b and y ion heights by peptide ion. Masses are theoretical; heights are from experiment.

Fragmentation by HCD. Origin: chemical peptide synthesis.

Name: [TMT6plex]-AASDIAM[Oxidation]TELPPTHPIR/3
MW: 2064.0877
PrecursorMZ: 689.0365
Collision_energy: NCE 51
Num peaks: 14
175.119 130 y1
261.661 10 y4++
288.203 10 y2
301.207 110 b1
372.244 80 b2
385.256 120 y3
459.276 60 b3
522.315 40 y4
574.303 999 b4
623.362 30 y5
687.387 210 b5
720.415 60 y6
758.425 160 b6
817.468 70 y7

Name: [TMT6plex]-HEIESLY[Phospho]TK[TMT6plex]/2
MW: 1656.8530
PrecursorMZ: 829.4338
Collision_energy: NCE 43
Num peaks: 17
367.229 799 b1
369.703 10 b4++
376.276 450 y1
413.219 20 b5++
477.323 300 y2
496.272 999 b2
609.356 290 b3
720.353 150 y3
738.398 300 b4
825.430 160 b5
833.437 60 y4
920.469 170 y5
938.514 80 b6
1049.512 30 y6
1162.596 50 y7
1181.544 30 b7
1291.638 20 y8

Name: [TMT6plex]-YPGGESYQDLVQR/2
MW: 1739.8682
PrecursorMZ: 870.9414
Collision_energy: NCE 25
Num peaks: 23
175.119 110 y1
303.178 30 y2
393.234 999 b1
402.246 20 y3
490.286 20 b2
515.330 410 y4
547.308 20 b3
604.329 10 b4
630.357 30 y5
674.828 210 y12++
733.372 70 b5
758.416 20 y6
921.479 20 y7
983.467 40 b7
1008.511 80 y8
1137.553 20 y9
1194.575 20 y10
1226.553 270 b9
1251.596 50 y11
1339.637 40 b10
1348.649 959 y12
1438.705 50 b11
1566.764 50 b12

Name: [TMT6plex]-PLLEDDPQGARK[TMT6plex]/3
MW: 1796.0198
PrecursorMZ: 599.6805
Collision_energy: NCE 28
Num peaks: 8
440.307 10 b2
443.277 999 y6++
500.790 80 y7++
553.391 10 b3
558.304 10 y8++
682.434 10 b4
797.461 40 b5
912.488 200 b6

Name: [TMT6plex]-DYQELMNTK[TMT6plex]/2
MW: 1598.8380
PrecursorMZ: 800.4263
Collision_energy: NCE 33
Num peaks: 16
345.197 929 b1
376.276 589 y1
477.323 350 y2
508.260 440 b2
591.366 569 y3
636.319 529 b3
722.407 549 y4
765.362 999 b4
835.491 549 y5
878.446 749 b5
964.534 460 y6
1009.486 559 b6
1092.592 280 y7
1123.529 430 b7
1224.577 200 b8
1255.655 470 y8

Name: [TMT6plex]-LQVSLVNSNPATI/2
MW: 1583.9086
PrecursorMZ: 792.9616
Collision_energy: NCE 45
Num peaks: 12
132.102 50 y1
233.150 180 y2
343.254 440 b1
401.239 40 y4
471.313 799 b2
570.381 490 b3
657.413 999 b4
770.497 789 b5
869.566 320 b6
983.609 110 b7
1070.641 30 b8
1184.684 30 b9

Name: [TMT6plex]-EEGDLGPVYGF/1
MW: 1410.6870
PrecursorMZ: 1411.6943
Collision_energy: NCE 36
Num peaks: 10
359.213 140 b1
386.171 20 y3
488.255 120 b2
545.277 60 b3
660.304 999 b4
773.388 150 b5
830.409 280 b6
927.462 100 b7
1026.531 70 b8
1189.594 20 b9

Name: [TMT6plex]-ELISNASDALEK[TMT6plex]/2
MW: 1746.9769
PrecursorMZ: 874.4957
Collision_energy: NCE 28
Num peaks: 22
359.213 739 b1
376.276 769 y1
472.297 789 b2
505.318 330 y2
585.381 889 b3
618.402 200 y3
672.413 260 b4
689.440 999 y4
786.456 250 b5
804.466 130 y5
857.493 350 b6
891.498 340 y6
944.525 100 b7
962.536 210 y7
1059.552 539 b8
1076.578 170 y8
1130.589 110 b9
1163.611 519 y9
1243.673 110 b10
1276.695 190 y10
1372.716 160 b11
1389.779 160 y11

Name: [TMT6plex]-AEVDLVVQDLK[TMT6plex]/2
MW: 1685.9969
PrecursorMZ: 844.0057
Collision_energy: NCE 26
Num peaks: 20
301.207 138 b1
376.276 310 y1
430.250 276 b2
489.360 999 y2
529.318 207 b3
604.387 172 y3
644.345 689 b4
732.445 310 y4
757.429 310 b5
831.514 413 y5
856.498 448 b6
930.582 172 y6
955.566 276 b7
1043.666 482 y7
1083.625 138 b8
1158.693 207 y8
1198.652 758 b9
1257.762 172 y9
1311.736 103 b10
1386.804 138 y10